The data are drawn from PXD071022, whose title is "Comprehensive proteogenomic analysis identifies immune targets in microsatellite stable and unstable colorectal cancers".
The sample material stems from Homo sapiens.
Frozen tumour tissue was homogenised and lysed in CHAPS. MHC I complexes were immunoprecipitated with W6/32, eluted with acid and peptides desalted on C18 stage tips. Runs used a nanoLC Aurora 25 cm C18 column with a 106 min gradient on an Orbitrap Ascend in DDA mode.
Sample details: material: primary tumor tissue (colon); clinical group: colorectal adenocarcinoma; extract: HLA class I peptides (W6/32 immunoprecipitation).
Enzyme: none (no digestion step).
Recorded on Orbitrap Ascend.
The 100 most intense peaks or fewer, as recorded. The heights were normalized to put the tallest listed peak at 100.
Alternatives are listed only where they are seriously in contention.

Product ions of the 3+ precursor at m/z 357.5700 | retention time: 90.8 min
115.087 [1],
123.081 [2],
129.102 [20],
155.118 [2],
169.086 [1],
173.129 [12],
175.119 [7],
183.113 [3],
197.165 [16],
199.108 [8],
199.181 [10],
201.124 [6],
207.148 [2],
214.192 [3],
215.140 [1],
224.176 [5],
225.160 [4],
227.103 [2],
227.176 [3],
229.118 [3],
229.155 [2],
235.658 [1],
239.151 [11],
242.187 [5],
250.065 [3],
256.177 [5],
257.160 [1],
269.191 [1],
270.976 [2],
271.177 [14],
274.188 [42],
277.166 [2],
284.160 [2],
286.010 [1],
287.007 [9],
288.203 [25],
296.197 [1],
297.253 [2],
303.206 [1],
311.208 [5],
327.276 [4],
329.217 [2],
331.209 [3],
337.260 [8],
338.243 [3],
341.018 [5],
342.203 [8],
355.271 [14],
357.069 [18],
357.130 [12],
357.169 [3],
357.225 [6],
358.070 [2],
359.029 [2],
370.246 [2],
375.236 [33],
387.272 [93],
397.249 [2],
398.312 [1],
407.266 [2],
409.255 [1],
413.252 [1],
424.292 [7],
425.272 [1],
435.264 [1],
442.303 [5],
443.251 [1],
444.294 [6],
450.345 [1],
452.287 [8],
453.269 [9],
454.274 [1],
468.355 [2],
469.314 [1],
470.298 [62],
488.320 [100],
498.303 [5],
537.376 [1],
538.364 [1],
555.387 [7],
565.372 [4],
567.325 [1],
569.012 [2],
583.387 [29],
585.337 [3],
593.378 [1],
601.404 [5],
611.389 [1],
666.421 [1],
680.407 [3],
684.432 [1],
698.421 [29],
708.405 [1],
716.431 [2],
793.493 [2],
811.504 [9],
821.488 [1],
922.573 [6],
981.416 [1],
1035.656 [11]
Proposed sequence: KILDLTRVL (highly likely); alternatively KILDLTVRL (less likely)
Formula: C49H91N13O13
Precursor mass error: +2.1 ppm
Explained intensity: 58%
Cleavages seen: 5 of 8
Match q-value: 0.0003
Protein: Succinyl-CoA:glutarate CoA-transferase (SUGCT, Q9HAC7)
Protein's organism: Homo sapiens
Observed mass: 1069.688 Da
Ions assigned for the first candidate: y4 488.320, y3 387.272, b4 470.298, b5 583.387, y6-H2O 698.421, b3 355.271, int IL-CO 199.181, y7-H2O 811.504, b4-NH3 453.269, b3-H2O 337.260, b4-H2O 452.287, int ILD 342.203, a5 555.387, b8-NH3 922.573, int LD-CO 201.124, int TRV 357.225, y5 601.404, a4 442.303, b2 242.187, b2-H2O 224.176, int RV 256.177, a3 327.276, b2-NH3 225.160, b5-H2O 565.372, a2 214.192, b3-NH3 338.243, int LD 229.118, int IL 227.176, y3-NH3 370.246, y6 716.431, int LT 215.140, y4-H2O²⁺ 235.658, b4-NH3+i 454.274, b6-H2O 666.421, int LDLT 443.251, b6 684.432